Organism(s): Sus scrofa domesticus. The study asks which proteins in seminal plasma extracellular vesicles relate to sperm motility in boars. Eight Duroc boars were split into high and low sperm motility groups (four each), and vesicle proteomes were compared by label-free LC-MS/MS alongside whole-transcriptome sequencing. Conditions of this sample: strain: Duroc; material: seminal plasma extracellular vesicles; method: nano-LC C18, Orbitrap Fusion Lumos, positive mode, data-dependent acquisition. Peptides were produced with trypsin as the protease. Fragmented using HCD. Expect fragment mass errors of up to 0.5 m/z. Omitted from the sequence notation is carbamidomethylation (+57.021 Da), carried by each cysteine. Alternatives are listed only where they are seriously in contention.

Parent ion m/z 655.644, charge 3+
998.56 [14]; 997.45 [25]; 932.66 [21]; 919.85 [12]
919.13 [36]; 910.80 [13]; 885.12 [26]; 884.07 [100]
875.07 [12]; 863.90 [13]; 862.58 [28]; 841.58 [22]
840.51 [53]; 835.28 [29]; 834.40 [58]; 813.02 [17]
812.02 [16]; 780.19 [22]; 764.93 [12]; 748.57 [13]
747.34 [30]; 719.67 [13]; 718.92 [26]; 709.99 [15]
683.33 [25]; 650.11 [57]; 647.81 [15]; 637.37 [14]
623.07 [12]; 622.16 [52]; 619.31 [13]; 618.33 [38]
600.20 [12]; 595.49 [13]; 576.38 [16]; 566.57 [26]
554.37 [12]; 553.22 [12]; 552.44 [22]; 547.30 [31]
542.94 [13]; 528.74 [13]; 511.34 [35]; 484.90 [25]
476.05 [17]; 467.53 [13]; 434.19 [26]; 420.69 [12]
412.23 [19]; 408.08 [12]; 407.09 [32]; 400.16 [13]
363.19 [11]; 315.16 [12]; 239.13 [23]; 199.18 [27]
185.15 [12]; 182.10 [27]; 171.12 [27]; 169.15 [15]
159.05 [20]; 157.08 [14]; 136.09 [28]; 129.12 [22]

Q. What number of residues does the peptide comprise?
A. The peptide has 20 residues.

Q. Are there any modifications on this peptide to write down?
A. Nope.

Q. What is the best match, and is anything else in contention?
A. TPSGWAAASDSRKGGEPAGY
Probability correct: 99%

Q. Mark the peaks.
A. y18(2+) = 884.07; y17(2+) = 840.51; y19(3+) = 622.16; y10(2+) = 511.34; y4 = 407.09; imm. Y = 136.09; b2 = 199.18; y1 = 182.10; a2 = 171.12; y15(2+) = 718.92; y14(2+) = 683.33; y2 = 239.13; b16(2+) = 780.19; y19(2+) = 932.66; imm. W = 159.05; y16(2+) = 812.02; y13(2+) = 647.81; b18(2+) = 863.90; y4 iso1 = 408.08; b6 = 600.20

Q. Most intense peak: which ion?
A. m/z: 884.07 | Ion: y18(2+) | Description: the last 18 residues (SGWAAASDSRKGGEPAGY), charge 2+

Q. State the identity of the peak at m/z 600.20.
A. The m/z 600.20 peak is b6, meaning the first 6 residues (TPSGWA), charge 1+.

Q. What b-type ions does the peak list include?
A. b2, b6, b16 and b18.